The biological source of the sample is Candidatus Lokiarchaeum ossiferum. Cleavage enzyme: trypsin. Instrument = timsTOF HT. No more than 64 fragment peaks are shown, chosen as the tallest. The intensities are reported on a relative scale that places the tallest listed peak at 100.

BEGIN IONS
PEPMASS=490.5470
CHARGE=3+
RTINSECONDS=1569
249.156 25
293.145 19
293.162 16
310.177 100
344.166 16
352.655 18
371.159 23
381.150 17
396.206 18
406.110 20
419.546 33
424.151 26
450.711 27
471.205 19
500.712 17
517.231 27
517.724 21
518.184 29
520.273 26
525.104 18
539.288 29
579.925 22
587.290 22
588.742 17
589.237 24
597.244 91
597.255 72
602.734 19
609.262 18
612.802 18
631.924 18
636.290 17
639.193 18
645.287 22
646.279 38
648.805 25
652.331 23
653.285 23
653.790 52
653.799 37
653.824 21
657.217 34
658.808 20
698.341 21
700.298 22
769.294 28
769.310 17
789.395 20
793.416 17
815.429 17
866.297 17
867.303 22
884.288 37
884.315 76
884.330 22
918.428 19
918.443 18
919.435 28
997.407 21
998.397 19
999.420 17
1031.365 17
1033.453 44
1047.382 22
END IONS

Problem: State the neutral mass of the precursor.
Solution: Subtract 1.00728 from the m/z and multiply the result by 3: 1468.619 Da.

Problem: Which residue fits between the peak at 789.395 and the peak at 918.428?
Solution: Taking the difference yields 129.033, in agreement with glutamate (E), residue mass 129.043.

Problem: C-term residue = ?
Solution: The residue is lysine (K).

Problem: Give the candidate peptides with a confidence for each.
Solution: {"YLC(+57.02)DEHNIDYK": "very strong"}

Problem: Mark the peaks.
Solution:
- 310.177: y_2
- 597.244: y_9(2+)
- 653.790: y_10(2+)
- 1033.453: y_8
- 517.231: y_8(2+)
- 450.711: y_7-H2O(2+)
- 520.273: y_4-H2O
- 249.156: a_2
- 652.331: y_5
- 645.287: y_10-NH3(2+)
- 789.395: y_6
- 918.428: y_7
- 293.145: y_2-NH3
- 381.150: int EHN
- 588.742: y_9-NH3(2+)

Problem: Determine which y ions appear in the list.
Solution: y2, y5, y6, y7, y8, y9 and y10.

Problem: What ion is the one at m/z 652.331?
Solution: m/z 652.331 is assigned as y_5, that is, the last 5 residues (NIDYK), charge 1+.